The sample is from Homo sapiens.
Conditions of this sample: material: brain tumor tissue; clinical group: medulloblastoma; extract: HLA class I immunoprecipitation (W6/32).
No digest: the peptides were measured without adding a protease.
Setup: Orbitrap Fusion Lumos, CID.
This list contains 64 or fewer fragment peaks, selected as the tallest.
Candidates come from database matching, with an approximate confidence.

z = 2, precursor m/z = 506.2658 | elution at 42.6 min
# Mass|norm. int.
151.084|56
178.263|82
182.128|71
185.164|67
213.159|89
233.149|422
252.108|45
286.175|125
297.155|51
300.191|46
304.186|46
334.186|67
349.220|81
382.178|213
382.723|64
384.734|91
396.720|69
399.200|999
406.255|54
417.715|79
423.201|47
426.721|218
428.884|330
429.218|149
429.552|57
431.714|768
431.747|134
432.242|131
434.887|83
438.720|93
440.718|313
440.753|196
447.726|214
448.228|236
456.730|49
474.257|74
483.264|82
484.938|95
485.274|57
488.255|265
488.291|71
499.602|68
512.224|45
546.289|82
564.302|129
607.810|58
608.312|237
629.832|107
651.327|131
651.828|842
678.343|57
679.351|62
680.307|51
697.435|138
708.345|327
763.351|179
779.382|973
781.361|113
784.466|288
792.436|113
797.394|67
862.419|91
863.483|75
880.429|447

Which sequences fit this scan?
VPHNPYATL (confident, 99%)

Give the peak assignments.
y(2) (233.149), internal HN (252.108), y(3)-H2O (286.175), y(3) (304.186), b(3) (334.186), y(7)-H2O²⁺ (399.200), b(8)-H2O²⁺ (431.714), b(8)²⁺ (440.718), y(8)-H2O²⁺ (447.726), b(4) (448.228), y(8)²⁺ (456.730), internal HNPY (512.224), y(5)-H2O (546.289), y(5) (564.302), y(6) (678.343), b(6) (708.345), b(7) (779.382), y(7)-H2O (797.394), b(8)-H2O (862.419), b(8) (880.429)

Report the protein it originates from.
FERM domain-containing protein 4B (FRMD4B, Q9Y2L6), residues 865 to 873.

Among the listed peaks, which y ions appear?
y2, y3, y5, y6 and y8.